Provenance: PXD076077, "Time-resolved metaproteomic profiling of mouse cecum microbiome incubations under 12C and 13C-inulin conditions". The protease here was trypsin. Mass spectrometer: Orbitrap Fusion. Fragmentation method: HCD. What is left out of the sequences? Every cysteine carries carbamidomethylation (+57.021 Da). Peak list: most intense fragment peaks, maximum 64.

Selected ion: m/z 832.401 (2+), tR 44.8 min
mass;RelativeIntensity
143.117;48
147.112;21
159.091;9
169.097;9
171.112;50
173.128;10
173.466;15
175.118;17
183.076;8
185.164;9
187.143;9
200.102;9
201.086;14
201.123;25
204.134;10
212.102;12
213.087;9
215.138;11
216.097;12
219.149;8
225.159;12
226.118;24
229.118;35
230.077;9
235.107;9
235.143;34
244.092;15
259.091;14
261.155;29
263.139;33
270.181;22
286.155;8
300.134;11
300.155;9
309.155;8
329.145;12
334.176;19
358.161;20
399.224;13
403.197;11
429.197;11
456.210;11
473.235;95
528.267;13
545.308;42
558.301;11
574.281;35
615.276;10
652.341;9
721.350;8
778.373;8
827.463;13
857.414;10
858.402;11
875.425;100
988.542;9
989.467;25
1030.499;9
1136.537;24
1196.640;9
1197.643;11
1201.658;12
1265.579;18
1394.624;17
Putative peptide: AVVEEFNPGFTPN(deam)NK - 80%; else AVVEEFNPGFTPNN(deam)K - 15%
The fragments leave the site open.
Interpreted peaks for the first candidate:
143.117,a2
147.112,y1
171.112,b2
201.123,VE-CO internal
212.102,NP internal
213.087,PN(deam) internal
229.118,VE internal
230.077,N(deam)N internal
259.091,EE internal
261.155,y2
270.181,b3
358.161,VEE internal
399.224,b4
403.197,PGFT internal
456.210,y4-NH3
473.235,y4
528.267,b5
574.281,y5
615.276,PGFTPN(deam) internal
721.350,y6
778.373,y7
857.414,y8-H2O
858.402,y8-NH3
875.425,y8
989.467,y9
1136.537,y10
1265.579,y11
1394.624,y12